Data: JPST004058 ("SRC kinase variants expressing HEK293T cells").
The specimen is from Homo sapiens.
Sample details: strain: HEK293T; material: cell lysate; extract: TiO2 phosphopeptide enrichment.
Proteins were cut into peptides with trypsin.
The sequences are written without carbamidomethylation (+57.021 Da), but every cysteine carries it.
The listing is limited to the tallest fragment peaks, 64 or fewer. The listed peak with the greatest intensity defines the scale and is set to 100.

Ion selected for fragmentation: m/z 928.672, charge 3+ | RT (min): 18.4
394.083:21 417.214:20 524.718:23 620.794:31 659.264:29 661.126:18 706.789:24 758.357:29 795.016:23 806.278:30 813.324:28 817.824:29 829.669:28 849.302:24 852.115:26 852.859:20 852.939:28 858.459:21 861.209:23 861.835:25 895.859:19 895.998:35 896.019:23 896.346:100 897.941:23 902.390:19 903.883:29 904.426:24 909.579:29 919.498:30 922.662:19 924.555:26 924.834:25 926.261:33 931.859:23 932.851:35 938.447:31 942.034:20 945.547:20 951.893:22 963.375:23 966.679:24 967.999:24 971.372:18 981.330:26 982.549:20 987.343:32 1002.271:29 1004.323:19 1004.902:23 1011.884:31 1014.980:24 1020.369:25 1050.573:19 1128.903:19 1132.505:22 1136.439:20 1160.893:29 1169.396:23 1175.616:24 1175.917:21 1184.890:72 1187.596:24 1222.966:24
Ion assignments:
y10-H3PO4^2+ 524.718
b5 659.264
precursor-H3PO4^3+ 896.019
precursor-H2O^3+ 922.662
b16^2+ 987.343
y20-H3PO4^2+ 1136.439
b19^2+ 1184.890
Candidate peptides:
  REEDEPEERS[Phospho]GDET[Phospho]PGS[Phospho]EVPGDK | speculative, 35%
Observed mass: 2782.994 Da